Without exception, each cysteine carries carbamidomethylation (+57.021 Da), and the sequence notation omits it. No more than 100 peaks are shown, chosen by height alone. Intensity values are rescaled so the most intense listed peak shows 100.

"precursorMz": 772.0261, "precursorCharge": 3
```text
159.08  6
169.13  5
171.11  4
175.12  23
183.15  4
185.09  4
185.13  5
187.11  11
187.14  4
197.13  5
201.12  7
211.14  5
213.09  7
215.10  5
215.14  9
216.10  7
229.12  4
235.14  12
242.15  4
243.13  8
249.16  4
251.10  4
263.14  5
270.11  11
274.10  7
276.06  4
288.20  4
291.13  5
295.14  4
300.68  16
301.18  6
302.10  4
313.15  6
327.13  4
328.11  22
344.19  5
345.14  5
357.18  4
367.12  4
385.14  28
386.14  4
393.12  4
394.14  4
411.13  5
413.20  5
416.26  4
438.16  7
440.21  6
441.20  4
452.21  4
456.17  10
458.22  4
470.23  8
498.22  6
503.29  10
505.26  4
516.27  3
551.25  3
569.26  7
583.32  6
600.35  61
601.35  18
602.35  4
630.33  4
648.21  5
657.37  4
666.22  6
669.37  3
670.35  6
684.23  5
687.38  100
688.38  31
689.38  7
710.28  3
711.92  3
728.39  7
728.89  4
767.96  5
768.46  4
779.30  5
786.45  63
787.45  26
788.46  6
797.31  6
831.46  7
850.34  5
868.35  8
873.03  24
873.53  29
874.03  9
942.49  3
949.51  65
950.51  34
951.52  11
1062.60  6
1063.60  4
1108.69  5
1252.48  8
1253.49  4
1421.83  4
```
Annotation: 175.12 is y1 +R; 288.20 is y2 +I; 416.26 is y3 +Q; 503.29 is y4 +S; 600.35 is y5 +P; 300.68 is y5++; 687.38 is y6 +S; 344.19 is y6++; 786.45 is y7 +V; 949.51 is y8 +Y; 1062.60 is y9 +I; 159.08 is b2 +SA; 274.10 is b3 +D; 684.23 is b6 +CSY; 797.31 is b7 +L; 868.35 is b8 +A; 1252.48 is b12; 583.32 is y5-NH3; 669.37 is y6-H2O; 670.35 is y6-NH3; 666.22 is b6-H2O; 779.30 is b7-H2O; 850.34 is b8-H2O; 185.09 is int(SP); 185.13 is int(LA); 187.11 is int(VS); 201.12 is int(DI-CO); 213.09 is int(PD); 216.10 is int(SQ); 229.12 is int(DI); 235.14 is int(YV-CO); 242.15 is int(QI); 251.10 is int(SY); 263.14 is int(YV); 270.11 is int(GPD); 276.06 is int(DC); 295.14 is int(PSQ-H2O); 313.15 is int(PSQ); 328.11 is int(PDD); 385.14 is int(GPDD); 393.12 is int(CSY-H2O); 411.13 is int(CSY); 441.20 is int(PDDI); 301.18 is y5++ 13C; 386.14 is int(GPDD) 13C; 601.35 is y5 13C; 602.35 is y5 13C2; 688.38 is y6 13C; 689.38 is y6 13C2; 787.45 is y7 13C; 788.46 is y7 13C2; 950.51 is y8 13C; 951.52 is y8 13C2; 1063.60 is y9 13C; 1253.49 is b12 13C
Ranked matches:
- SADCSYLAGPDDIYVSPSQIR (confidence 99%)
Formula: C99H152N26O36S
Cleavages seen: 14 of 20
Protein match: Transcription termination factor Rho (rho, B6EPA6)
Residues: 67-87

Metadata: The sample comes from Aliivibrio salmonicida LFI1238. The sample: strain: LFI1238; medium: minimal medium with 1% beta-chitin as sole carbon source; time: mid-exponential phase. Digestion was done with trypsin. Precursors were fragmented using HCD; instrument: Q Exactive.